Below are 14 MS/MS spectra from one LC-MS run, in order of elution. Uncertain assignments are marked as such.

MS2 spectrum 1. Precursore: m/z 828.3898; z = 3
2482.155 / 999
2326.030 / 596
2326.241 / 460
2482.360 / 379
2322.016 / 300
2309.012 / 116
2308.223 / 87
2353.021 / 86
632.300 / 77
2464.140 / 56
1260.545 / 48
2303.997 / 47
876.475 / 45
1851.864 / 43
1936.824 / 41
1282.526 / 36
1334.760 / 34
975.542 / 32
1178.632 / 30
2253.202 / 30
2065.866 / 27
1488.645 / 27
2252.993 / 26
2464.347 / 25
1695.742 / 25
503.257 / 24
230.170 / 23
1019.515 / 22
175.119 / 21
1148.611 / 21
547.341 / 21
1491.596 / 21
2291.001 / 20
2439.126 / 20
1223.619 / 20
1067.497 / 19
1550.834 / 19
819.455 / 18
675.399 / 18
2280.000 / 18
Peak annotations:
175.12  y(1)
503.26  y(5)
632.30  y(6)
1260.55  y(14)
1936.82  y(20)
2065.87  y(21)
547.34  b(2)
675.40  b(3)
876.48  b(5)
975.54  b(6)
1223.62  b(8)
1851.86  b(16)
1491.60  y(16)-17
Rank 1: [TMTpro]-LEQSNVPEGPGSGTGDESSGPR + a sodium ion in place of a proton (+21.982 Da) (site open) (0.40); alternatively other (0.60)

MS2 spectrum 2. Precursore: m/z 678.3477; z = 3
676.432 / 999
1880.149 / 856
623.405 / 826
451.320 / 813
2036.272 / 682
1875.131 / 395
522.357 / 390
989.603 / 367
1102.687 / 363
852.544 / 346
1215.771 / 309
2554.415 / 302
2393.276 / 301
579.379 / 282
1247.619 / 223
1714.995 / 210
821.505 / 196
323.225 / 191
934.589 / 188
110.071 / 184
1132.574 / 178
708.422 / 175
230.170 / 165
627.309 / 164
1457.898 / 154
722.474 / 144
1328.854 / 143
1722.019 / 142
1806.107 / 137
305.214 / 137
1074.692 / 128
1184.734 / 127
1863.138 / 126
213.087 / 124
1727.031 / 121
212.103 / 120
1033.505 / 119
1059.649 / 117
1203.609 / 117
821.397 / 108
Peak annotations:
451.32  y(1)
522.36  y(2)
623.41  y(3)
722.47  y(4)
627.31  b(7)
305.21  cleaved tag
Rank 1: QAGLAGEPNPDC[Carbamidomethyl]TVTAK[TMTpro] (0.90)
Modified residues: carbamidomethylation on C12 and a TMTpro tag on K17
Precursor mass error: -0.4 ppm
Stretches of unproven order: Q1-E7, P8-T13

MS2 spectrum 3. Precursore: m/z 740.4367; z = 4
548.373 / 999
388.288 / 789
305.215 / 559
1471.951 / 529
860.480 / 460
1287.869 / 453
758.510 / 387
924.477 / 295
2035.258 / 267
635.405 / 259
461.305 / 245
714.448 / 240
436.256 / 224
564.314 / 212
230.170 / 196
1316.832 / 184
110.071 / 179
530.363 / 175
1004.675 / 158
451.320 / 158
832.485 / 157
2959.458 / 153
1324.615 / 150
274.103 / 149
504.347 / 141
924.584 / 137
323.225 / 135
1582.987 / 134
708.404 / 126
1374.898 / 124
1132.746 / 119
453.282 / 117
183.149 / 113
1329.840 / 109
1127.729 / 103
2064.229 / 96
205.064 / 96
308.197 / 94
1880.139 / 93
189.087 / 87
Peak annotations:
451.32  y(1)
548.37  y(2)
758.51  y(4)
1287.87  y(6)
1374.90  y(7)
1471.95  y(8)
2035.26  y(13)
274.10  b(3)
924.48  b(6)
530.36  y(2)-18
1582.99  y(9)-17
860.48  b(6)-64
189.09  a(2)
308.20  int PPL
436.26  int PPLQ
564.31  int PPLQQ
708.40  int GM[Oxidation]AK[TMTpro]
714.45  int PSPK[TMTpro]
924.58  int PSPK[TMTpro]PI
305.22  cleaved tag
Rank 1: SEGM[Oxidation]AK[TMTpro]PPLQQPSPK[TMTpro]PIPK[TMTpro] (0.90)
Modified residues: oxidation on M4, a TMTpro tag on K6, a TMTpro tag on K15 and a TMTpro tag on K19
Precursor mass error: -0.6 ppm
Stretches of unproven order: S1-G3, M4-K6, P7-Q11, P14-K15, P16-I17

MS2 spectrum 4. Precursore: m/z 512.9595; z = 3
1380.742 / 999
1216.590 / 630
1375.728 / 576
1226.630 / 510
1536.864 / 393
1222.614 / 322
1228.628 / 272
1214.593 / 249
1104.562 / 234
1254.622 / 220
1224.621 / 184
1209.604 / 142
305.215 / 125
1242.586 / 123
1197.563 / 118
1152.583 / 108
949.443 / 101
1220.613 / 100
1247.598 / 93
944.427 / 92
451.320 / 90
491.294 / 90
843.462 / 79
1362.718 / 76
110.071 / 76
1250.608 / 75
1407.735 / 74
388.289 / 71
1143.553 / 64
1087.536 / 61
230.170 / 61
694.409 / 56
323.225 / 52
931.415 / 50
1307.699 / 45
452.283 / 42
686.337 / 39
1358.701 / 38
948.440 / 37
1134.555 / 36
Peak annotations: none made
Rank 1: no confident match

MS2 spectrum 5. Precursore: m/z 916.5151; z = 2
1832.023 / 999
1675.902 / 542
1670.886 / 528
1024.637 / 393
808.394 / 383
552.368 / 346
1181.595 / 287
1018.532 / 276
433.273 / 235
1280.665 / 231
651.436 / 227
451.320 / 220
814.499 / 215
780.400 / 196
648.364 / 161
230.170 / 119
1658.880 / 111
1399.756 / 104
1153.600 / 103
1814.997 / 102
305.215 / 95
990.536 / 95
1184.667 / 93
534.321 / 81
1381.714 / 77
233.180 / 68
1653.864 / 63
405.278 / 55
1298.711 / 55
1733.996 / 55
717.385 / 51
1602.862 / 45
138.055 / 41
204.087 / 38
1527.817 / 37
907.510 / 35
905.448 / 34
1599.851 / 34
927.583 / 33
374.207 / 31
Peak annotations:
451.32  y(1)
552.37  y(2)
651.44  y(3)
814.50  y(4)
927.58  y(5)
1024.64  y(6)
1184.67  y(7)
1298.71  y(8)
1399.76  y(9)
433.27  b(1)
534.32  b(2)
648.36  b(3)
808.39  b(4)
905.45  b(5)
1018.53  b(6)
1181.60  b(7)
1280.67  b(8)
1381.71  b(9)
405.28  a(1)
780.40  a(4)
990.54  a(6)
1153.60  a(7)
907.51  prec-18^2
1832.02  prec
374.21  int PLY
305.22  cleaved tag
Rank 1: [TMTpro]-QTNC[Carbamidomethyl]PLYVTK[TMTpro] (0.99)
Modified residues: a TMTpro tag on the N-terminus, carbamidomethylation on C4 and a TMTpro tag on K10
Precursor mass error: -0.1 ppm
Termini: one end was not made by the enzyme
Stretches of unproven order: none

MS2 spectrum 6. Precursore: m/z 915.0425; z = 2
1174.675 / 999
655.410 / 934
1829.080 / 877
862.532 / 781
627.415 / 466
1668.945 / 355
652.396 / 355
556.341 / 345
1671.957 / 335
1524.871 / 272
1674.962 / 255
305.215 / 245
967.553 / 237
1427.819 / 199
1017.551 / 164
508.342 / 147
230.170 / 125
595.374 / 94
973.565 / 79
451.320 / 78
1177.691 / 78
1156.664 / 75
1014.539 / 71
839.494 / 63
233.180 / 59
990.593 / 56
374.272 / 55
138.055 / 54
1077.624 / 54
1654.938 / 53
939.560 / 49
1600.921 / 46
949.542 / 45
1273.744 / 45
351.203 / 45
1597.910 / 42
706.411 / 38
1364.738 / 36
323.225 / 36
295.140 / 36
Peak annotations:
451.32  y(1)
508.34  y(2)
595.37  y(3)
652.40  y(4)
862.53  y(6)
990.59  y(7)
1077.62  y(8)
1174.68  y(9)
1273.74  y(10)
1427.82  y(12)
556.34  b(3)
655.41  b(4)
839.49  b(6)
967.55  b(7)
1177.69  b(9)
973.57  y(7)-17
1156.66  y(9)-18
949.54  b(7)-18
374.27  a(1)
627.42  a(4)
939.56  a(7)
1829.08  prec
351.20  int PGVP
305.22  cleaved tag
Rank 1: [TMTpro]-PPGVPSQPIGSGK[TMTpro] (0.99)
Modified residues: a TMTpro tag on the N-terminus and a TMTpro tag on K13
Precursor mass error: +0.0 ppm
Termini: one end was not made by the enzyme
Stretches of unproven order: P2-G3, P8-I9

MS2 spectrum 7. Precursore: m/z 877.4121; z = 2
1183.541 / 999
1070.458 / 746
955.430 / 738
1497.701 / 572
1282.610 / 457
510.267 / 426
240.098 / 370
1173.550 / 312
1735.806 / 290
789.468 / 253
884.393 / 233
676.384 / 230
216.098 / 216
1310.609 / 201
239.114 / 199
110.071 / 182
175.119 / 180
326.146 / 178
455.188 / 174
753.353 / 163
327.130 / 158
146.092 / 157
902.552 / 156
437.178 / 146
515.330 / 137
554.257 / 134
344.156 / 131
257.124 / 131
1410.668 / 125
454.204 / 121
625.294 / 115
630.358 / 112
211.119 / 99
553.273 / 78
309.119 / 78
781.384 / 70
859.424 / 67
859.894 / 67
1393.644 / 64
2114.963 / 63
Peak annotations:
175.12  y(1)
510.27  y(4)
625.29  y(5)
753.35  y(6)
884.39  y(7)
955.43  y(8)
1070.46  y(9)
1183.54  y(10)
1282.61  y(11)
1410.67  y(12)
1497.70  y(13)
257.12  b(2)
344.16  b(3)
1393.64  y(12)-17
239.11  b(2)-18
240.10  b(2)-17
326.15  b(3)-18
327.13  b(3)-17
454.20  b(4)-18
455.19  b(4)-17
553.27  b(5)-18
554.26  b(5)-17
781.38  b(7)-18
216.10  int QS
Rank 1: QQSQVLDAMQDSFTR (0.99)
Modified residues: none
Precursor mass error: -0.3 ppm
Stretches of unproven order: S12-T14

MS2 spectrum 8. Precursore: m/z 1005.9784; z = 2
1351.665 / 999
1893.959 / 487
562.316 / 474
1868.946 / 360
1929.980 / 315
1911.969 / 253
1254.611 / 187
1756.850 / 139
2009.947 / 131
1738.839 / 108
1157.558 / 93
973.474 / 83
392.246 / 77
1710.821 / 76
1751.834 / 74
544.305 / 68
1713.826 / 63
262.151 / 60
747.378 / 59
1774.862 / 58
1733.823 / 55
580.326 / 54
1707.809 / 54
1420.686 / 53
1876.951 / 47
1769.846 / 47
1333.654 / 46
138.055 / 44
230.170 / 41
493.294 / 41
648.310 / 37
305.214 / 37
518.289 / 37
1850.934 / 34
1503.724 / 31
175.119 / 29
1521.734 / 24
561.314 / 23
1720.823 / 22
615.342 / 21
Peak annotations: none made
Rank 1: no confident match

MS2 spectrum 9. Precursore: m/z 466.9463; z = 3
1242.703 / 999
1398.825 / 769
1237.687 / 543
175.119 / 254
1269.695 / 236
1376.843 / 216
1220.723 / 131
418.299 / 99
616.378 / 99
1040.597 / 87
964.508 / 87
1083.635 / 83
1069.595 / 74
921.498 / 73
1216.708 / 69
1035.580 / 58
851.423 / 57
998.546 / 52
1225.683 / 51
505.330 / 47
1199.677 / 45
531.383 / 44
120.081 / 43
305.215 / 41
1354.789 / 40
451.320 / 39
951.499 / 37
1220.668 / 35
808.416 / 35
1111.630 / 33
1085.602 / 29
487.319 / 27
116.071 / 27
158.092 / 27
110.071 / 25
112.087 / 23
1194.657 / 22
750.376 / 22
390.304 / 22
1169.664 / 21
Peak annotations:
175.12  y(1)
616.38  y(6)
418.30  b(1)
531.38  b(2)
998.55  b(7)
1111.63  b(8)
158.09  y(1)-17
750.38  y(7)-17
851.42  y(8)-17
964.51  y(9)-17
390.30  a(1)
1083.64  a(8)
1398.83  prec
112.09  immonium R-17
305.22  cleaved tag
Rank 1: [TMTpro]-IITEGASILR and a sodium ion in place of a proton (+21.982 Da), position not fixed by the fragments (0.90)

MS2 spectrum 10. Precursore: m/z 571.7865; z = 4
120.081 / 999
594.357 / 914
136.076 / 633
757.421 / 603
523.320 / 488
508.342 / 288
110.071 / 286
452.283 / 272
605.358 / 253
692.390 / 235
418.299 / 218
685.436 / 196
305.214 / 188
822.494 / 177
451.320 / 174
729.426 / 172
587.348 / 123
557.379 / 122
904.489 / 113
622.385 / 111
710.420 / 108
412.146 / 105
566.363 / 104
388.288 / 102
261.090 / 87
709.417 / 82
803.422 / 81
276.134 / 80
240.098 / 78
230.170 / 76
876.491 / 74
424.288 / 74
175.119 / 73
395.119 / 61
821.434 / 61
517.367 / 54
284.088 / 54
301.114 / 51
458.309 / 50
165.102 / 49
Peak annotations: none made
Rank 1: unknown

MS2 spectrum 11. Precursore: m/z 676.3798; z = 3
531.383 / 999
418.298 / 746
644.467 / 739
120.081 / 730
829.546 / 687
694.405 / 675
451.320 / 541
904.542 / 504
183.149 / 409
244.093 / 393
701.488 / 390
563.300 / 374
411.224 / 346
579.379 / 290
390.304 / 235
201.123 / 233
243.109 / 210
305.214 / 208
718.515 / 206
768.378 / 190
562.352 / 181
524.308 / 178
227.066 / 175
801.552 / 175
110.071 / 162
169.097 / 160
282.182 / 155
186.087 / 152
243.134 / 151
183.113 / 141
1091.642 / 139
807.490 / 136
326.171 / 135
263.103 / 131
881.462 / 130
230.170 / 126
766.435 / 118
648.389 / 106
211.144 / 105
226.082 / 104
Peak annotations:
451.32  y(1)
579.38  y(2)
694.41  y(3)
807.49  y(4)
904.54  y(5)
768.38  b(7)
881.46  b(8)
562.35  y(2)-17
201.12  a(2)
282.18  int PAL
326.17  int VEP
411.22  int EPAL
524.31  int PALEL
305.21  cleaved tag
Rank 1: EVEPALELLEPIDQK[TMTpro] (0.99)
Modified residues: a TMTpro tag on K15
Precursor mass error: +0.8 ppm
Stretches of unproven order: E1-E7, L9-E10

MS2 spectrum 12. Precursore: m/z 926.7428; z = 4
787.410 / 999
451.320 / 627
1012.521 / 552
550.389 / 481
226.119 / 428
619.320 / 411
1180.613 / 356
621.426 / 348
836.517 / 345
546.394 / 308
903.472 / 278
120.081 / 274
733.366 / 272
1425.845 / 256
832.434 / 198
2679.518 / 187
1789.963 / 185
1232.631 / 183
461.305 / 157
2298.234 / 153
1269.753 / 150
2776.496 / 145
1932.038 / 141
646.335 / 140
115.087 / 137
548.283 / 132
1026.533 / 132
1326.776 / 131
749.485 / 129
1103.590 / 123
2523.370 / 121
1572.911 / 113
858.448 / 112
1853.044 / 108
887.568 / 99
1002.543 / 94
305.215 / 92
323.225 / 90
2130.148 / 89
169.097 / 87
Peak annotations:
646.34  y(5)
733.37  y(6)
832.43  y(7)
903.47  y(8)
1002.54  y(9)
1103.59  y(10)
1232.63  y(11)
546.39  b(2)
887.57  b(5)
1269.75  b(9)
1326.78  b(10)
1425.85  b(11)
1572.91  b(12)
1789.96  b(14)
120.08  immonium F
305.22  cleaved tag
Rank 1: LK[TMTpro]PPFPADVGVFGC[Carbamidomethyl]PTTVANVETVAVSPTIC[Carbamidomethyl]R (0.90)
Modified residues: a TMTpro tag on K2, carbamidomethylation on C14 and carbamidomethylation on C31
Precursor mass error: -0.5 ppm
Stretches of unproven order: L1-K2, P3-F5, P6-V9, G13-C14, P15-V21, P28-R32

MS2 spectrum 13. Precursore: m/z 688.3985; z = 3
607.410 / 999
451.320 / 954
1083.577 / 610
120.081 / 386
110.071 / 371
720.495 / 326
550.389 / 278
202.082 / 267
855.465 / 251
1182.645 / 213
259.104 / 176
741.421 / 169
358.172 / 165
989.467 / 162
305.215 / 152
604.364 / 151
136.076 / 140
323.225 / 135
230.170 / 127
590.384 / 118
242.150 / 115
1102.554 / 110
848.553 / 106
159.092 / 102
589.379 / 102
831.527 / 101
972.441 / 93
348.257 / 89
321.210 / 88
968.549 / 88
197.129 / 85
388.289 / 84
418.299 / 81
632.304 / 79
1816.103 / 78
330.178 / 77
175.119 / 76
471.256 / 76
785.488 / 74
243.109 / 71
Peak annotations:
451.32  y(1)
550.39  y(2)
607.41  y(3)
720.50  y(4)
848.55  y(5)
202.08  b(2)
259.10  b(3)
358.17  b(4)
471.26  b(5)
989.47  b(9)
1102.55  b(10)
590.38  y(3)-17
831.53  y(5)-17
972.44  b(9)-17
330.18  a(4)
242.15  int QL
243.11  int NQ
120.08  immonium F
305.22  cleaved tag
Rank 1: NSGVLFENQLLQIGVK[TMTpro] (0.99)
Modified residues: a TMTpro tag on K16
Precursor mass error: -0.5 ppm
Stretches of unproven order: N1-S2, F6-Q9

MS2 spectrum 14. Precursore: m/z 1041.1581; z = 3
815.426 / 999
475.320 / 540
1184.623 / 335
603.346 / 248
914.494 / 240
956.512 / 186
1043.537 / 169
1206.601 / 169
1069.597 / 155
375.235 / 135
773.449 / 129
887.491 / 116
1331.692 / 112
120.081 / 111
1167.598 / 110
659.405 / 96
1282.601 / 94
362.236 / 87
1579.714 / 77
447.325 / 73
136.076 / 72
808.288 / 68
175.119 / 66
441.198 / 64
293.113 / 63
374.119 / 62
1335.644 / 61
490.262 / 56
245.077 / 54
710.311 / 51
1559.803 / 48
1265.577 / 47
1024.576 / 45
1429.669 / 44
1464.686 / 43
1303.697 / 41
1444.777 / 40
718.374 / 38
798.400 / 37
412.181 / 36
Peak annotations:
175.12  y(1)
375.24  y(3)
490.26  y(4)
603.35  y(5)
718.37  y(6)
815.43  y(7)
914.49  y(8)
1043.54  y(9)
1206.60  y(10)
1335.64  y(11)
1464.69  y(12)
1579.71  y(13)
362.24  b(1)
475.32  b(2)
659.41  b(4)
773.45  b(5)
887.49  b(6)
1282.60  b(9)
1429.67  b(10)
798.40  y(7)-17
956.51  b(7)-98
1069.60  b(8)-98
1184.62  b(9)-98
1265.58  b(9)-17
1331.69  b(10)-98
1444.78  b(11)-98
1559.80  b(12)-98
447.33  a(2)
245.08  int DE
293.11  int EY
374.12  int DEE
441.20  int EVPD
120.08  immonium F
136.08  immonium Y
Rank 1: [TMTpro]-GLPSNNS[Phospho]LDFLDEEYEVPDLDVTR (0.98)
Modified residues: a TMTpro tag on the N-terminus and phosphorylation on S7
Precursor mass error: +0.8 ppm
Stretches of unproven order: P3-S4, S7-D9, V22-T23

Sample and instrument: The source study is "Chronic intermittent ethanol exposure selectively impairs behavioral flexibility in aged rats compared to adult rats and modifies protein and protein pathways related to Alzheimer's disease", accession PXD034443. organism=Rattus norvegicus. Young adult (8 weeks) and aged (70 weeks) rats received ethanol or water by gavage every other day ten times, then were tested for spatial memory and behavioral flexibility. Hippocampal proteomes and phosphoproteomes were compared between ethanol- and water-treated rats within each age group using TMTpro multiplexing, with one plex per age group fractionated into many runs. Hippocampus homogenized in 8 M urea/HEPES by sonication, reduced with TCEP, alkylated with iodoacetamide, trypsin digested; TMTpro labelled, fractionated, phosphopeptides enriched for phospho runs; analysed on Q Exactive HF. The peptides result from digestion with trypsin. Which instrument? Q Exactive HF.